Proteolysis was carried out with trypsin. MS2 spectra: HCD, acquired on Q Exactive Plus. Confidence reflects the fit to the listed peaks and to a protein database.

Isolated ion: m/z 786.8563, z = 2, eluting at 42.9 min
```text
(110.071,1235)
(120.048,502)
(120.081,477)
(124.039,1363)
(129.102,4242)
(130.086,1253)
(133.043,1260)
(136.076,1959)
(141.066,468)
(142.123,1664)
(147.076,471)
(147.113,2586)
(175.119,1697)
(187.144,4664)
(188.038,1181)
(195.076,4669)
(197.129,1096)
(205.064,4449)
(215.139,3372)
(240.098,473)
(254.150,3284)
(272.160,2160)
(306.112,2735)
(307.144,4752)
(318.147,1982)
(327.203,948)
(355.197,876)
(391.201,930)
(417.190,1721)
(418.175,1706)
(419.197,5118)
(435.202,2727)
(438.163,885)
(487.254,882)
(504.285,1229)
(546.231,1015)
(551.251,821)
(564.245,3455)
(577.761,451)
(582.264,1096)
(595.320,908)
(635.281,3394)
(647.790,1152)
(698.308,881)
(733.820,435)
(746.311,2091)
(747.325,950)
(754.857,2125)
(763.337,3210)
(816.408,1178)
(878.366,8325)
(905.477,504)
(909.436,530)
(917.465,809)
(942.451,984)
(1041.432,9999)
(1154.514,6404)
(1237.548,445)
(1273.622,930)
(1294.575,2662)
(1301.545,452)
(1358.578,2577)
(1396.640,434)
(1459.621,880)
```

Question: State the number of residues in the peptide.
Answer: Length: 13 residues.

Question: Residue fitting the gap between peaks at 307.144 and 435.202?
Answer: The two peaks differ by 128.058; this matches glutamine (Q), residue mass 128.059.

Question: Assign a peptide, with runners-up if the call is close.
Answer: ITGM[Oxidation]LYDQAEQC[Carbamidomethyl]K [0.99]

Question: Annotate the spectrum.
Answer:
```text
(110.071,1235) ?
(120.048,502) ?
(120.081,477) ?
(124.039,1363) ?
(129.102,4242) y1-H2O
(130.086,1253) y1-NH3
(133.043,1260) immonium C(cam)
(136.076,1959) immonium Y
(141.066,468) ?
(142.123,1664) ?
(147.076,471) ?
(147.113,2586) y1
(175.119,1697) ?
(187.144,4664) a2
(188.038,1181) ?
(195.076,4669) ?
(197.129,1096) b2-H2O
(205.064,4449) internal-GM[Oxidation]
(215.139,3372) b2
(240.098,473) ?
(254.150,3284) b3-H2O
(272.160,2160) b3
(306.112,2735) internal-TGM[Oxidation]
(307.144,4752) y2
(318.147,1982) internal-GM[Oxidation]L
(327.203,948) ?
(355.197,876) b4-CH4SO
(391.201,930) a4
(417.190,1721) y3-H2O
(418.175,1706) y3-NH3
(419.197,5118) b4
(435.202,2727) y3
(438.163,885) ?
(487.254,882) ?
(504.285,1229) ?
(546.231,1015) y4-H2O
(551.251,821) ?
(564.245,3455) y4
(577.761,451) y9^2
(582.264,1096) ?
(595.320,908) ?
(635.281,3394) y5
(647.790,1152) ?
(698.308,881) ?
(733.820,435) ?
(746.311,2091) y6-NH3
(747.325,950) ?
(754.857,2125) precursor-CH4SO^2
(763.337,3210) y6
(816.408,1178) ?
(878.366,8325) y7
(905.477,504) ?
(909.436,530) ?
(917.465,809) ?
(942.451,984) ?
(1041.432,9999) y8
(1154.514,6404) y9
(1237.548,445) y10-CH4SO
(1273.622,930) ?
(1294.575,2662) y11-CH4SO
(1301.545,452) y10
(1358.578,2577) y11
(1396.640,434) ?
(1459.621,880) y12
```

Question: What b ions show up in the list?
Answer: b2, b3 and b4.

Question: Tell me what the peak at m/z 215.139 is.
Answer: The signal at m/z 215.139 corresponds to b2, namely the first 2 residues (IT), charge 1+.